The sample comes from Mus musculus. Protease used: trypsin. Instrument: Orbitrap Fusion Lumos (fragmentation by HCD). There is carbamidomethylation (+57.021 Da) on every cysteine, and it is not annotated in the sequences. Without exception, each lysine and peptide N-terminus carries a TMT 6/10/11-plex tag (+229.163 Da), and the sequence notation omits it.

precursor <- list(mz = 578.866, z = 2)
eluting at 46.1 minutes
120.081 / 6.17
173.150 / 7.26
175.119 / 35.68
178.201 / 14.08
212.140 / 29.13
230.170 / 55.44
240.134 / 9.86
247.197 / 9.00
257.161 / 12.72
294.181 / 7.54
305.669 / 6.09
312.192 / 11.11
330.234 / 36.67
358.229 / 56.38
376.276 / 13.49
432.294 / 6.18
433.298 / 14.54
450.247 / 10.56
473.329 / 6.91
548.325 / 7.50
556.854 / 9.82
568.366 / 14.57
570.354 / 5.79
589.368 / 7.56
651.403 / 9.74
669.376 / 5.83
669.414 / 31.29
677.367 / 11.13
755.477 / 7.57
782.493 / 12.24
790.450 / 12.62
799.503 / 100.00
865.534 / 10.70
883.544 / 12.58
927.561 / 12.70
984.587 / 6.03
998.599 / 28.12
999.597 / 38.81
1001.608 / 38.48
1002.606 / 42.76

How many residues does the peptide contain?
Residues: 8.

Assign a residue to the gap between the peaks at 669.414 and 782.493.
A residue mass of 113.084, that of leucine or isoleucine (L/I), matches the observed gap of 113.079.

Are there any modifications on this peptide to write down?
No, none to report.

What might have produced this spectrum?
QPLTITVR 99%

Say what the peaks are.
- y1, 175.12
- cleaved tag, 230.17
- y2-NH3, 257.16
- int. PLT-H2O, 294.18
- int. PLT, 312.19
- a1, 330.23
- b1, 358.23
- b3, 568.37
- prec-NH3(2+), 570.35
- y5, 589.37
- b4-H2O, 651.40
- b4, 669.41
- b5, 782.49
- y7, 799.50
- b6-H2O, 865.53
- b6, 883.54

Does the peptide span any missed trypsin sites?
Missed cleavages: none.